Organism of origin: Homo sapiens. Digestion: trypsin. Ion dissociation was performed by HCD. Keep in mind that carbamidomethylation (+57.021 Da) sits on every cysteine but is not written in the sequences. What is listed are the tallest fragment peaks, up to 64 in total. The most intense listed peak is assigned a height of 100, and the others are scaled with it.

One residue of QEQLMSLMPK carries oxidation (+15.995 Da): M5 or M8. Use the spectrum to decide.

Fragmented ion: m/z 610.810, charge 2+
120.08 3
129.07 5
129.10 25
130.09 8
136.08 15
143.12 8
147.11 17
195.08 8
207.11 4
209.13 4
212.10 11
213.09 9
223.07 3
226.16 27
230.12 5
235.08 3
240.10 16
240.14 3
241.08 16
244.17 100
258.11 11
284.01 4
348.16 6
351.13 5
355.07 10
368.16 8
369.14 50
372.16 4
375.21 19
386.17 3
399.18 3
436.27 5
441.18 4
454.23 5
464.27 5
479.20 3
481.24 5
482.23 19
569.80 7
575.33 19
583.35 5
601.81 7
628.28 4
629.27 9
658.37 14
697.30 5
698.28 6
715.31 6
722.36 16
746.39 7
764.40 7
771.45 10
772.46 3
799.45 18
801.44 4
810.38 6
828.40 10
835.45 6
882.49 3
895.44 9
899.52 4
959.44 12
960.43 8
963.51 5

The site is M5, and the peptide is written QEQLM[Oxidation]SLMPK. There is a fit between y3 at 375.21 and y5 at 575.33 and M5, and none between y3 at 375.21 and y5 at 575.33 and M8.

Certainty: 99%
Fragment assignments:
y2 244.17
b3-NH3 369.14
y2-H2O 226.16
y1-H2O 129.10
b4-NH3 482.23
y3 375.21
y5 575.33
y1 147.11
b2-NH3 241.08
y6 722.36
b2-H2O 240.10
y6-CH4SO 658.37
b8-H2O 959.44
b2 258.11
b7-H2O 828.40
y7-CH4SO 771.45
b5-NH3 629.27
y1-NH3 130.09
b8-NH3 960.43
b3-H2O 368.16
prec-H2O++ 601.81
internal-LM[Oxidation]S 348.16
y7 835.45
b6-H2O 715.31
b4-H2O 481.24
y8 963.51
a2 230.12
y8-CH4SO 899.52
b5-H2O 628.28
internal-M[Oxidation]S 235.08
b3 386.17
internal-M[Oxidation]SLM 479.20